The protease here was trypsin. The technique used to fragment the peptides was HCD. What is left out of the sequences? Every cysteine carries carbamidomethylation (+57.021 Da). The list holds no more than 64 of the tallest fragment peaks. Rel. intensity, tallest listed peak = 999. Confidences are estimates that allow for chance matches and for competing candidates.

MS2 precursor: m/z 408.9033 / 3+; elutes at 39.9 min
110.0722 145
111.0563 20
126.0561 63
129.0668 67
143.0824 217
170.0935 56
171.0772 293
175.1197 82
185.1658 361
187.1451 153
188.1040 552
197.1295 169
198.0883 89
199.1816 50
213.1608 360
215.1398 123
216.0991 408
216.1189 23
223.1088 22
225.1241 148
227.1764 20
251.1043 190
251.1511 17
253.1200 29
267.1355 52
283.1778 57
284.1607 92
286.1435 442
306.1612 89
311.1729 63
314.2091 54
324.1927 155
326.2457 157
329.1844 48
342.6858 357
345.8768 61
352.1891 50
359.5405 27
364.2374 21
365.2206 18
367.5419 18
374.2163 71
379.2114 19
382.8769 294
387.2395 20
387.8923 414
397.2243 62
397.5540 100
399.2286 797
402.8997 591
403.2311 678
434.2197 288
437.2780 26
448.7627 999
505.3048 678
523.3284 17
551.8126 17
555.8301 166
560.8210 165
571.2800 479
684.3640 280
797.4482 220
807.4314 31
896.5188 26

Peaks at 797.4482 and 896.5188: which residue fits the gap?
The two peaks differ by 99.0706; this matches valine (V), residue mass 99.0684.

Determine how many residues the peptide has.
10 residues.

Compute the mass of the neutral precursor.
1223.688 Da, the result of (m/z minus 1.00728) times 3.

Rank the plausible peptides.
{"NTLVLLHQMR": "secure, 99%"}

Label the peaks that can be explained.
175.12 -> y1 | 306.16 -> y2 | 434.22 -> y3 | 571.28 -> y4 | 286.14 -> y4^2+ | 684.36 -> y5 | 342.69 -> y5^2+ | 797.45 -> y6 | 399.23 -> y6^2+ | 896.52 -> y7 | 448.76 -> y7^2+ | 505.30 -> y8^2+ | 555.83 -> y9^2+ | 216.10 -> b2 | 329.18 -> b3 | 198.09 -> b2-H2O | 311.17 -> b3-H2O | 523.33 -> b5-H2O | 387.24 -> b7-H2O^2+ | 188.10 -> a2 | 402.90 -> precursor-H2O^3+ | 403.23 -> precursor-NH3^3+ | 185.17 -> int LV-CO | 187.15 -> int TL-CO | 197.13 -> int TL-H2O | 199.18 -> int LL-CO | 213.16 -> int LV | 215.14 -> int TL | 227.18 -> int LL | 251.15 -> int LH | 314.21 -> int TLV | 326.25 -> int LVL | 364.24 -> int LLH | 379.21 -> int LHQ | 110.07 -> immonium H

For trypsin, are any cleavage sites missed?
None present.

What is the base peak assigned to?
The m/z 448.7627 peak is y7^2+, meaning the last 7 residues (VLLHQMR), charge 2+.

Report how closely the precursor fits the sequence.
Calculated m/z 408.9009 implies an error of +5.9 ppm.

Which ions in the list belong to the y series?
y1, y2, y3, y4, y5, y6, y7, y8 and y9.